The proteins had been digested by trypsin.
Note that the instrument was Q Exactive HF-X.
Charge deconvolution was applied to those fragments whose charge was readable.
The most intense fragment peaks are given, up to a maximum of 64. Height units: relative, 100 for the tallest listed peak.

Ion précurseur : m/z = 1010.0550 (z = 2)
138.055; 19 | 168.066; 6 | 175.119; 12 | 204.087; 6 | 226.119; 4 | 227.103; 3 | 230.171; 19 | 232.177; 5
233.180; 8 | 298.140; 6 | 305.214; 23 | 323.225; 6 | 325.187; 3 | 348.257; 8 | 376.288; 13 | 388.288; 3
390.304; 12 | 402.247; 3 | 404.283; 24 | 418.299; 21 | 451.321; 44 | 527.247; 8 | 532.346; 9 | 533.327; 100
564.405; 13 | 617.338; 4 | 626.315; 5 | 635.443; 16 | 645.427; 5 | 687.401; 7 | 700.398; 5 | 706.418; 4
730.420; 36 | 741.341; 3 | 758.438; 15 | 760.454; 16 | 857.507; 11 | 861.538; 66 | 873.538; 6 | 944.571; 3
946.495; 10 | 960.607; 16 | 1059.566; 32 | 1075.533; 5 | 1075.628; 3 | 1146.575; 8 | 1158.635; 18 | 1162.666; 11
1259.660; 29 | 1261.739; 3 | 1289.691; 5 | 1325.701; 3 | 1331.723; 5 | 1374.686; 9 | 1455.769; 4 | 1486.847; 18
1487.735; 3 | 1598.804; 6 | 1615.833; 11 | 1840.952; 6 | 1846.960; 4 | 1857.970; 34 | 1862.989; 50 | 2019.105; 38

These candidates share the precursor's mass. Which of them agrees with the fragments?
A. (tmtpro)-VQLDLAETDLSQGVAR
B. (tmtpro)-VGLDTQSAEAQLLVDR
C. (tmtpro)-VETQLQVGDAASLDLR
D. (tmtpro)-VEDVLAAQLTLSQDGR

A: (tmtpro)-VQLDLAETDLSQGVAR. For the b and y ions, the match counts are 17 for A, 3 for B, 4 for C and 4 for D.

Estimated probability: 99%
Peak annotations: 175.119 y1+; 402.247 y4+; 617.338 y6+; 730.420 y7+; 946.495 y9+; 1075.533 y10+; 1146.575 y11+; 1259.660 y12+; 1374.686 y13+; 1615.833 y15+; 404.283 b1+; 532.346 b2+; 645.427 b3+; 760.454 b4+; 873.538 b5+; 944.571 b6+; 1289.691 b9+; 1598.804 y15-NH3+; 376.288 a1+; 2019.105 prec+; 305.214 cleaved tag